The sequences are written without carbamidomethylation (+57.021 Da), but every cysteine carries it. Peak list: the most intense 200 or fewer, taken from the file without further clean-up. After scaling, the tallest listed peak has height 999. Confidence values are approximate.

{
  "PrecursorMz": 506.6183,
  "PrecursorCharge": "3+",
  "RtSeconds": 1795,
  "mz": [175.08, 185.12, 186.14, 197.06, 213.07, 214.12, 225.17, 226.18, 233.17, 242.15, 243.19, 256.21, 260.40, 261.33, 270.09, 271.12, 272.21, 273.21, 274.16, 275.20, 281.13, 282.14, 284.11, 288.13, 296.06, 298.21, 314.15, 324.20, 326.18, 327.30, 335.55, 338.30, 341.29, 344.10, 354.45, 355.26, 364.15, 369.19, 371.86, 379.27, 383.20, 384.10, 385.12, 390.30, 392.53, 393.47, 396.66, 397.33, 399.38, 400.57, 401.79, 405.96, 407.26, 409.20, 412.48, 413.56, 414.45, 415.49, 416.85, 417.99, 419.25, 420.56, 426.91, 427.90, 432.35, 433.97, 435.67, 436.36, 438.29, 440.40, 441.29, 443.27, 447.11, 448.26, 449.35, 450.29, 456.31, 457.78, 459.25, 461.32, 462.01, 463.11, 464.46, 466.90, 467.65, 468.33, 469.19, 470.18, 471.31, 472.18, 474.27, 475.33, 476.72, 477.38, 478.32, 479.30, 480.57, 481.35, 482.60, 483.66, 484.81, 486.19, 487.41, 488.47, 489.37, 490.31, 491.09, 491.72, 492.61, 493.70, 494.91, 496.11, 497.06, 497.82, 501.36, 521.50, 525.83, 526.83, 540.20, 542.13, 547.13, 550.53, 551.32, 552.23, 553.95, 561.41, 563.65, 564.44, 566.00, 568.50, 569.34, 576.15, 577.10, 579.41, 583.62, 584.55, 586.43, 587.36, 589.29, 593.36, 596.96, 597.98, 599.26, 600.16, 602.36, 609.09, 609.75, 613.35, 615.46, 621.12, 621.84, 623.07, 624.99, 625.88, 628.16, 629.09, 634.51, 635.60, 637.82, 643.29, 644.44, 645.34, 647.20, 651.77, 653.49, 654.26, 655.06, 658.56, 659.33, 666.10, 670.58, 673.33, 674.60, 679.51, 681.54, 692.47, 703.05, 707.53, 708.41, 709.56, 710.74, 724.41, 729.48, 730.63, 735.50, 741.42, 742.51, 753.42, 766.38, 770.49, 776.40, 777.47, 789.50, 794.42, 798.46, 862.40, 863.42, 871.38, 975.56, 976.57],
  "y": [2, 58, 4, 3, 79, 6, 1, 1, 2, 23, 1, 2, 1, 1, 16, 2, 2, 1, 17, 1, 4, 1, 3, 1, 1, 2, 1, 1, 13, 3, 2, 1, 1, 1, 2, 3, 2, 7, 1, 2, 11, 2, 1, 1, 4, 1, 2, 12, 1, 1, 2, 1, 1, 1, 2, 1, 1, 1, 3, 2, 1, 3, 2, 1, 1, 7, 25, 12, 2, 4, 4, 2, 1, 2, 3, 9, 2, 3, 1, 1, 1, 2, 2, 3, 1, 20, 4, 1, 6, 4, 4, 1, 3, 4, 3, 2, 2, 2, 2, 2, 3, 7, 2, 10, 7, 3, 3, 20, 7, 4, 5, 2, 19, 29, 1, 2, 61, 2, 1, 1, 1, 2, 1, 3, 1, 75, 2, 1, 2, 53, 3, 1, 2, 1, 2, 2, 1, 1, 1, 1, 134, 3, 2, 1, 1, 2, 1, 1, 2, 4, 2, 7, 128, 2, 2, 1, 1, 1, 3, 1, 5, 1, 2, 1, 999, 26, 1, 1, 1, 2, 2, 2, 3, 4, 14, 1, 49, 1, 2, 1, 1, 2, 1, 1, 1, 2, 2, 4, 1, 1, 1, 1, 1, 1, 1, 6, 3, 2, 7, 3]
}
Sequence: IVLAAGGTREDFLR, firm
Elemental formula: C67H112N20O20; Precursor error: -2.0 ppm; Explained intensity: 63%; Cleavages seen: 5 of 13; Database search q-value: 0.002
Marked peaks: a2 = 185.12, b2 = 213.07, y9²⁺ = 525.83, y10²⁺ = 561.41, y11²⁺ = 596.96, y12²⁺ = 653.49, y13²⁺ = 703.05

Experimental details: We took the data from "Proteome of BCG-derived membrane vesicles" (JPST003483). This one is from Mycobacterium tuberculosis variant bovis BCG. The sample: strain: BCG; material: membrane vesicles; extract: SDS-PAGE in-gel tryptic digest. Proteolytic enzyme: trypsin. The instrument in this experiment was LTQ Orbitrap Velos Pro. Fragment m/z values are accurate only to about 0.5.